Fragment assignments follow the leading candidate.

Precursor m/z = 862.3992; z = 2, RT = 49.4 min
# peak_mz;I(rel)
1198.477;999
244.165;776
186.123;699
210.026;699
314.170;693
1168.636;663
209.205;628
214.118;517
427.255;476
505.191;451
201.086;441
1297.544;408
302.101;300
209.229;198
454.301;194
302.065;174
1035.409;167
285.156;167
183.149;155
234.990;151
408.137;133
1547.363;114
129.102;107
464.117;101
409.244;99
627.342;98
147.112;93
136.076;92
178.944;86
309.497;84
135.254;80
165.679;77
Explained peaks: y(1) 147.112, y(9) 1035.409, y(10) 1198.477, y(11) 1297.544, b(2) 201.086, b(3) 314.170, b(4) 427.255, y(1)-H2O 129.102, b(4)-H2O 409.244, Y immonium 136.076
Rank 1: EALLVYSSC[Carbamidomethyl]HSNSEK
How sure: good, 90%
Modifications: carbamidomethylation on C9 | Theoretical neutral mass: 1722.7883 Da | Precursor mass error: -2.6 ppm | Intensity explained: 35% | Bond coverage: 6 of 14 | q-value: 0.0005 | Protein match: Carbohydrate kinase PfkB domain-containing protein (BSQ49_12375, A0A3Q8CAV6) | Taxon: Liquorilactobacillus hordei | Observed mass: 1722.784 Da | Residues the ladder does not order: E1-A2, S7-E14

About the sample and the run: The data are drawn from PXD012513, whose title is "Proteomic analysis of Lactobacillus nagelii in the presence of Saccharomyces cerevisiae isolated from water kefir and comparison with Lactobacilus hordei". Digestion: trypsin. Precursors were fragmented using HCD; instrument: Q Exactive HF.